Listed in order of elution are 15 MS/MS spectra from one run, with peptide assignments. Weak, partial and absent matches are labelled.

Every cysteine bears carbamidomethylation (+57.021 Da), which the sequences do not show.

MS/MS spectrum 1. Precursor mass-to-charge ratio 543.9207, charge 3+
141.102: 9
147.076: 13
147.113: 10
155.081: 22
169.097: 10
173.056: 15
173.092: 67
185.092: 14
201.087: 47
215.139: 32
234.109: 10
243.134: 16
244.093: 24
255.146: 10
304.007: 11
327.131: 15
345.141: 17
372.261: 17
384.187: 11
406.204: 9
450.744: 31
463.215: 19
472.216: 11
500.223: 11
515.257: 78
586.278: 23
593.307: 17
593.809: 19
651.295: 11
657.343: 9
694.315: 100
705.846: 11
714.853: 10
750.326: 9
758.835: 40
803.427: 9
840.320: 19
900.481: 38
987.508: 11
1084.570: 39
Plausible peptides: {"LESEHDRDLEGSSR": 0.90}
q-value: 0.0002
Taxon: Bos taurus
Neutral mass: 1628.740 Da
Peak annotations: {"215.139": "a2+", "243.134": "b2+", "406.204": "y4+", "463.215": "y12+++", "586.278": "y10++", "694.315": "y12++", "750.326": "y13-NH3++", "758.835": "y13++"}
Probably co-isolated: AEDGATPSPSNETPKK, charge 3, m/z 543.60; its peaks: y1+ 147.113, b2+ 201.087, y3+ 372.261, y7+ 803.427, y8+ 900.481, y9+ 987.508, y10+ 1084.570

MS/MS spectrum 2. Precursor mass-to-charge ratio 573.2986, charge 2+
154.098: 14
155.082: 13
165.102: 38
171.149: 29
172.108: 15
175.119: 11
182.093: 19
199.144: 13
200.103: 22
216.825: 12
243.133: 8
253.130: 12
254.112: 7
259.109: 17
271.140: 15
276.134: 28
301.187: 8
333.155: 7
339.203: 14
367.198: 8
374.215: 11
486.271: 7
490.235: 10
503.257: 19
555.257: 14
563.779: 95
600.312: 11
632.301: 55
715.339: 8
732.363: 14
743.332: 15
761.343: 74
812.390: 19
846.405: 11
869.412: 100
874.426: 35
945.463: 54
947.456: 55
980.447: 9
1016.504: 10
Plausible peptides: {"VVTNSNNLER": 0.90}
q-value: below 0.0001
Taxon: Bos taurus
Neutral mass: 1144.583 Da
Peak annotations: {"171.149": "a2+", "175.119": "y1+", "199.144": "b2+", "715.339": "y6-NH3+", "732.363": "y6+", "846.405": "y7+", "947.456": "y8+"}
Probably co-isolated: FQGPDNGQGPK, charge 2, m/z 572.77; its peaks: b2+ 276.134, y3+ 301.187, b3+ 333.155, y5+ 486.271, y6+ 600.312, y8+ 812.390, y9+ 869.412

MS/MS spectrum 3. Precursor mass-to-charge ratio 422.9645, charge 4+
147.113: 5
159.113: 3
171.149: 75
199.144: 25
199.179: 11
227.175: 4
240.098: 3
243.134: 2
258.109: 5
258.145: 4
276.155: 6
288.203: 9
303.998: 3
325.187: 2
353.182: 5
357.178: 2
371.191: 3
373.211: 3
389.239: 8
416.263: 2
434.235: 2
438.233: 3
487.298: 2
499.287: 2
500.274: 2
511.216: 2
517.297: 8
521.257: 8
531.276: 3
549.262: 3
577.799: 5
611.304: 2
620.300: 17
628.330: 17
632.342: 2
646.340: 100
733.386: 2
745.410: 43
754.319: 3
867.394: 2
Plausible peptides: {"QESPSVSVTGHAAPGHK": 0.90}
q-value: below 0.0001
Taxon: Bos taurus
Neutral mass: 1687.829 Da
Peak annotations: {"147.113": "y1+", "240.098": "b2-H2O+", "258.109": "b2+", "438.233": "y9++", "511.216": "b5-H2O+", "531.276": "y11++"}

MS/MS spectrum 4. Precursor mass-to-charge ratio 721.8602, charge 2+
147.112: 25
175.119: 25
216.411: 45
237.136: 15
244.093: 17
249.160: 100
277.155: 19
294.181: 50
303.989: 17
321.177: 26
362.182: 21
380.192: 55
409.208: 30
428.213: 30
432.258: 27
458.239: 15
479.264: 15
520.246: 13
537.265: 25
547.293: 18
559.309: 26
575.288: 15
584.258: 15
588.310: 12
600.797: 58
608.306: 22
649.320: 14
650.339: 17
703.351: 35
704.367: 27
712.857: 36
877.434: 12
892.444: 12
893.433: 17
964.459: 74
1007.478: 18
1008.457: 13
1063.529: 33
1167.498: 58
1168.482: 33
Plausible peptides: {"EIHVSEVTENSAK": 0.99}
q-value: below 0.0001
Taxon: Bos taurus
Neutral mass: 1441.706 Da
Peak annotations: {"147.112": "y1+", "362.182": "b3-H2O+", "380.192": "b3+", "479.264": "b4+", "600.797": "y11++", "649.320": "y6+", "712.857": "p-H2O++", "877.434": "y8+", "964.459": "y9+", "1063.529": "y10+"}

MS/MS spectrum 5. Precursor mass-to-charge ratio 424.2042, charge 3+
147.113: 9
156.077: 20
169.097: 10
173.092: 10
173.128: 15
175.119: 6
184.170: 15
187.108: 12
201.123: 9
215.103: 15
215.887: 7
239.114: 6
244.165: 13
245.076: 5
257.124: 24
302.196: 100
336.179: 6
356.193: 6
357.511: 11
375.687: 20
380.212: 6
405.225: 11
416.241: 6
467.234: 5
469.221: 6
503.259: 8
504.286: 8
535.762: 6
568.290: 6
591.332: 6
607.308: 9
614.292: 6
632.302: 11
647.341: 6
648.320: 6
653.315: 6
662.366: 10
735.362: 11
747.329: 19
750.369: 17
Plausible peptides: {"AEHLDHVM(ox)FR": 0.90}
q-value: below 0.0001
Taxon: Bos taurus
Neutral mass: 1269.591 Da
Peak annotations: {"173.092": "a2+", "175.119": "y1+", "357.511": "y8+++", "405.225": "y3-CH4SO+", "467.234": "y7++", "469.221": "y3+", "535.762": "y8++", "568.290": "y4+"}

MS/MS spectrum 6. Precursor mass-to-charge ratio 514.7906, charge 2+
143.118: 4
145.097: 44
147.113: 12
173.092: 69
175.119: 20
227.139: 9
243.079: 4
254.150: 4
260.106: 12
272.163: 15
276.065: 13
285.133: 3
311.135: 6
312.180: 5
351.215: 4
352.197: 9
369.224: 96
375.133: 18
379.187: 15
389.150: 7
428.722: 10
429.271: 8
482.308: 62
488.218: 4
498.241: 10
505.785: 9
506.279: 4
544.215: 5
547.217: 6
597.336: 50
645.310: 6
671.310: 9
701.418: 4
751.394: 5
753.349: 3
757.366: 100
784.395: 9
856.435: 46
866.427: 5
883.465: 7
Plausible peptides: {"QAQLQEALK": 0.90}
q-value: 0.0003
Neutral mass: 1027.567 Da
Peak annotations: {"147.113": "y1+", "311.135": "b3-NH3+", "351.215": "y6++", "505.785": "p-H2O++", "506.279": "p-NH3++", "701.418": "y6+"}
Probably co-isolated: TAVCDIPPR, charge 2, m/z 514.76; its peaks: b2+ 173.092, y1+ 175.119, b3+ 272.163, y3+ 369.224, y4+ 482.308, b5+ 547.217, y5+ 597.336, y6+ 757.366, y7+ 856.435

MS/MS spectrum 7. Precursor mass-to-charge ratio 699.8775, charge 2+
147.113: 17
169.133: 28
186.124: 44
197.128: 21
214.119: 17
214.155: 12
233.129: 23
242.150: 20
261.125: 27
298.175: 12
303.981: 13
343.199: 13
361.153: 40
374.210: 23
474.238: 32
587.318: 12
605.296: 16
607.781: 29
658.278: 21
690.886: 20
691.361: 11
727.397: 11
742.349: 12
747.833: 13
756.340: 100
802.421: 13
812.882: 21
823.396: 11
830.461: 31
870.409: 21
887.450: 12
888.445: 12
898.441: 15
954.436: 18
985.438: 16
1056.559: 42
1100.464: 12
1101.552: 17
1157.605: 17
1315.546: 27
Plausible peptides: {"QLTPEPDIVASTK": 0.90}
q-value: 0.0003
Taxon: Bos taurus
Neutral mass: 1397.740 Da
Peak annotations: {"147.113": "y1+", "214.155": "a2+", "242.150": "b2+", "343.199": "b3+", "691.361": "p-NH3++", "830.461": "y8+", "1056.559": "y10+", "1157.605": "y11+"}
Probably co-isolated: NVM(ox)LLPVGSADDGAHSQNEK, charge 3, m/z 700.00; its peaks: b2+ 214.119, b3+ 361.153, b4+ 474.238, b5+ 587.318, y6+ 742.349, y8+ 870.409, y9+ 985.438, y10+ 1100.464, y13+ 1315.546

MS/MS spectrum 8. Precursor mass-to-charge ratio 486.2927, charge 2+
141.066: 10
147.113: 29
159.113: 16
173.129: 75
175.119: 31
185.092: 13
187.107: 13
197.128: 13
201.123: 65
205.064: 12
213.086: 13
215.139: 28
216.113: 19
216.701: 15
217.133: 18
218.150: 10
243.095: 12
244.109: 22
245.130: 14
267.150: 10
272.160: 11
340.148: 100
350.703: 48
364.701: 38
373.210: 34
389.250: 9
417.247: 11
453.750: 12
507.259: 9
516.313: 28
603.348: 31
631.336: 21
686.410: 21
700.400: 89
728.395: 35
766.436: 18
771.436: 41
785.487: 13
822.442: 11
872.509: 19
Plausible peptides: {"VSVSLLPEK": 0.90}
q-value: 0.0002
Taxon: Bos taurus
Neutral mass: 970.571 Da
Peak annotations: {"147.113": "y1+", "159.113": "a2+", "187.107": "b2+", "373.210": "b4+", "686.410": "y6+", "785.487": "y7+", "872.509": "y8+"}

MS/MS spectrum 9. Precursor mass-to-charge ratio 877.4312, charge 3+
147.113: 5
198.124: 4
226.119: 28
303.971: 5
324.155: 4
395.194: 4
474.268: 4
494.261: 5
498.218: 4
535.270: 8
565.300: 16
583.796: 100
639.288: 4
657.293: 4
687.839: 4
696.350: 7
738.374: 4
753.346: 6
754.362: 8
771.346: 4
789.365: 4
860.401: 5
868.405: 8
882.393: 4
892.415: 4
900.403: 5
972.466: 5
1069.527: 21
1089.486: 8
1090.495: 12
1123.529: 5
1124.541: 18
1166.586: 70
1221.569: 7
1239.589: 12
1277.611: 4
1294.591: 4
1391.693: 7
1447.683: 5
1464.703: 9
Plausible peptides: {"LGPPEAPSSTGTGSPQPPSFTYAQQK": 0.90}
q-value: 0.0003
Taxon: Bos taurus
Neutral mass: 2629.272 Da
Peak annotations: {"147.113": "y1+", "198.124": "internal PQ-CO", "226.119": "internal PQ", "324.155": "internal PPE", "395.194": "internal PPEA", "474.268": "y4+", "494.261": "b5+", "535.270": "y9++", "565.300": "b6+", "583.796": "y10++", "687.839": "y12-NH3++", "696.350": "y12++", "738.374": "y6+", "972.466": "y8+", "1069.527": "y9+", "1124.541": "y22-H2O++", "1166.586": "y10+", "1221.569": "b14-H2O+", "1239.589": "b14+", "1277.611": "y11-NH3+", "1391.693": "y12+", "1447.683": "b16-NH3+", "1464.703": "b16+"}

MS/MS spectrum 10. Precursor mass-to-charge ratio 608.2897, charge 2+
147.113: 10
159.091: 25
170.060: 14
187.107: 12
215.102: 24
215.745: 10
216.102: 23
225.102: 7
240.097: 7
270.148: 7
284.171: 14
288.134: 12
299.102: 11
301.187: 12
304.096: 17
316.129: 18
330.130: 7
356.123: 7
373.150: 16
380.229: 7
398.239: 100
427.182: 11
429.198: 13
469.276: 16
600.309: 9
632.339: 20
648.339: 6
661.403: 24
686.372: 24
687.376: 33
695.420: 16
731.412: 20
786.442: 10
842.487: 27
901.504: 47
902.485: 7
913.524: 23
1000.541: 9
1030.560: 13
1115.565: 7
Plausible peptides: {"EQYFMAIADK": 0.60}
Neutral mass: 1214.565 Da
Peak annotations: {"147.113": "y1+", "240.097": "b2-H2O+", "648.339": "y6+"}

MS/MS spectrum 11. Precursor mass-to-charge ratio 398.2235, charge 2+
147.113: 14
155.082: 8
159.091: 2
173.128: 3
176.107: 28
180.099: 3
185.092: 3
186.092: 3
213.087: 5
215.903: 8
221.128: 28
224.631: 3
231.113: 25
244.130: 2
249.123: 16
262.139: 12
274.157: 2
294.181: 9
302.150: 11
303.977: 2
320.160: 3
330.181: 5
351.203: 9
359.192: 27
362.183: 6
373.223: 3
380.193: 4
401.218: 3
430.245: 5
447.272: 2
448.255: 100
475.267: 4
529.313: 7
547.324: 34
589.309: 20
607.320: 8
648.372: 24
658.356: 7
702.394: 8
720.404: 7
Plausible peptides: {"FTVPGFK": 0.99}
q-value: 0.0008
Taxon: Bos taurus
Neutral mass: 794.432 Da
Peak annotations: {"147.113": "y1+", "155.082": "internal PG", "221.128": "a2+", "224.631": "y4++", "231.113": "b2-H2O+", "249.123": "b2+", "294.181": "y2+", "302.150": "internal PGF", "330.181": "b3-H2O+", "351.203": "y3+", "401.218": "internal VPGF", "430.245": "y4-H2O+", "448.255": "y4+", "547.324": "y5+", "648.372": "y6+"}

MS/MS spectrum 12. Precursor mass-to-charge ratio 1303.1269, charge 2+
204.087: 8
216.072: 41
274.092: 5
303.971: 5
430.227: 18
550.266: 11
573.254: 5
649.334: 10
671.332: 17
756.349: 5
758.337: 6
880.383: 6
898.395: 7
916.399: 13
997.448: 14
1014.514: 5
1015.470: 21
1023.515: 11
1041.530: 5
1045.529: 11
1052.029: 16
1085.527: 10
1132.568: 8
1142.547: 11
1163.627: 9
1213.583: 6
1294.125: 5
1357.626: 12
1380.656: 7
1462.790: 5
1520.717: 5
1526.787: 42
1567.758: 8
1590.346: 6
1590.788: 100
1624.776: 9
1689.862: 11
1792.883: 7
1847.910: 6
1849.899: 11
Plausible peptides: {"SLQDEGQSAVPLM(ox)TSPEAVVAM(ox)GQK": 0.90}
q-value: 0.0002
Taxon: Bos taurus
Neutral mass: 2604.239 Da
Peak annotations: {"550.266": "y5+", "573.254": "b5+", "649.334": "y6+", "758.337": "b7+", "898.395": "b9-H2O+", "916.399": "b9+", "997.448": "b10-H2O+", "1015.470": "b10+", "1045.529": "y10+", "1132.568": "y11+", "1294.125": "p-H2O++", "1380.656": "y13+", "1526.787": "y15-CH4SO+", "1590.788": "y15+", "1689.862": "y16+", "1847.910": "y18+"}

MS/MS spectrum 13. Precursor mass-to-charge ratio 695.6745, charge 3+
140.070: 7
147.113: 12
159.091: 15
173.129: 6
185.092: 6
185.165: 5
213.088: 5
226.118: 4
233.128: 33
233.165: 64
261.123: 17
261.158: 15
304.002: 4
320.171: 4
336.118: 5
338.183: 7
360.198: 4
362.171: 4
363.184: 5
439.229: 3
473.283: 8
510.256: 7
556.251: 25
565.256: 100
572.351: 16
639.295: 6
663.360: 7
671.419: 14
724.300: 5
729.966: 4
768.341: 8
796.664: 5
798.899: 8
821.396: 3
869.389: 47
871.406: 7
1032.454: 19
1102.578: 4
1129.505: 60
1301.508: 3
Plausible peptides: {"GTWESHPETM(ox)ELVVLQGR": 0.90}
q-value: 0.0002
Taxon: Bos taurus
Neutral mass: 2084.002 Da
Peak annotations: {"159.091": "W immonium", "360.198": "y3+", "473.283": "y4+", "572.351": "y5+", "671.419": "y6+", "1301.508": "b11+"}

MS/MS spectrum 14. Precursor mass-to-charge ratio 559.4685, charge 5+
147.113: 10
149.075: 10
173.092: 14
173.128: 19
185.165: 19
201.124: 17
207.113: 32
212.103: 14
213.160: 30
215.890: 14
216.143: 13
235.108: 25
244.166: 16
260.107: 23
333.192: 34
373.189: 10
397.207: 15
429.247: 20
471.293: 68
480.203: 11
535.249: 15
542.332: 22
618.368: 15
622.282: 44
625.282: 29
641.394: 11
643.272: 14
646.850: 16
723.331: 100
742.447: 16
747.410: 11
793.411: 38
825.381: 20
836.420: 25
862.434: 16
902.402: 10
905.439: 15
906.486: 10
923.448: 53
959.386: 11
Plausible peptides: {"LGDHGYDNSLPSMNPFLAAHGPAFHK": 0.60}
Neutral mass: 2792.306 Da
Peak annotations: {"147.113": "y1+", "212.103": "b4++", "397.207": "y7++", "646.850": "y12++", "793.411": "y7+", "959.386": "b9+"}
Probably co-isolated: YAASSYLSLTSSDWK, charge 3, m/z 560.27; its peaks: b2+ 235.108, y2+ 333.192, y4+ 535.249, y5+ 622.282, b6+ 643.272, y6+ 723.331, y7+ 836.420, y8+ 923.448

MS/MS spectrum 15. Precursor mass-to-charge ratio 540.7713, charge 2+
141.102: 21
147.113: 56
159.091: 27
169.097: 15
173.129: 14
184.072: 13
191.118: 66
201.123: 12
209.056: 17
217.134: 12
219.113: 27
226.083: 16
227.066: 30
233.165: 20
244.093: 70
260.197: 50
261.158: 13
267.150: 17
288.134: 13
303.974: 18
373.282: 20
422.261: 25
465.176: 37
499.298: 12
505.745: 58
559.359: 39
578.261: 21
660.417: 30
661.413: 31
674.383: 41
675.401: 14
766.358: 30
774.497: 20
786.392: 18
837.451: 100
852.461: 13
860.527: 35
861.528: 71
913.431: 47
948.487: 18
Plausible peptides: {"DQYDWLLK": 0.99}
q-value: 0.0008
Taxon: Bos taurus
Neutral mass: 1079.528 Da
Peak annotations: {"147.113": "y1+", "159.091": "W immonium", "226.083": "b2-H2O+", "227.066": "b2-NH3+", "244.093": "b2+", "260.197": "y2+", "373.282": "y3+", "465.176": "internal YDW", "559.359": "y4+", "578.261": "internal YDWL", "674.383": "y5+", "837.451": "y6+", "948.487": "y7-NH3+"}

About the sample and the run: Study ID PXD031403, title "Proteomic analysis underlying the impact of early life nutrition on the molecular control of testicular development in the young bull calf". The sample analysed here came from Bos taurus. Sample conditions: material: testes parenchyma. The proteins were cleaved with trypsin. Data were collected with HCD fragmentation on Q Exactive.